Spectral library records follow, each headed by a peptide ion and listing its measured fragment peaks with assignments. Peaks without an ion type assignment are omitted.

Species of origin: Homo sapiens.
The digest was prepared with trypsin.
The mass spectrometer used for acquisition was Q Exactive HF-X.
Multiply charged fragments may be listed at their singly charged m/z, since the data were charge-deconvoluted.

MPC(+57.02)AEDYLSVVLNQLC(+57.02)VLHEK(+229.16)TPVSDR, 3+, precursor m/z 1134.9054
104.053 <51> <Imm-M>
133.043 <49> <Imm-C(cam)>
136.076 <15> <Imm-Y>
175.119 <100> <y1+>
187.108 <14> <int SV>
201.106 <32> <a2+>
204.080 <17> <int C(+57.02)A-CO>
229.101 <18> <b2+>
230.096 <41> <int PC(+57.02)-CO>
230.171 <21> <whole tag>
232.075 <20> <int C(+57.02)A>
258.091 <97> <int PC(+57.02)>
286.177 <18> <int SVV>
316.115 <12> <int AED>
329.128 <72> <int PC(+57.02)A>
356.193 <18> <int LNQ>
361.117 <23> <int C(+57.02)AE>
377.178 <21> <y3+>
389.131 <100> <b3+>
458.171 <82> <int PC(+57.02)AE>
460.168 <37> <b4+>
476.145 <26> <int C(+57.02)AED>
573.198 <81> <int PC(+57.02)AED>
573.300 <75> <y5+>
589.211 <16> <b5+>
674.347 <32> <y6+>
704.238 <35> <b6+>
736.261 <21> <int PC(+57.02)AEDY>
1031.607 <42> <y7+>
1160.649 <53> <y8+>
1297.708 <90> <y9+>
1410.792 <61> <y10+>
1509.863 <13> <y11+>
1669.892 <62> <y12+>
1782.977 <26> <y13+>
1894.012 <15> <y14-NH3+>
2008.052 <15> <y15-NH3+>
2406.313 <24> <y19-NH3+>
2519.390 <13> <y20-NH3+>
Certainty: 0.99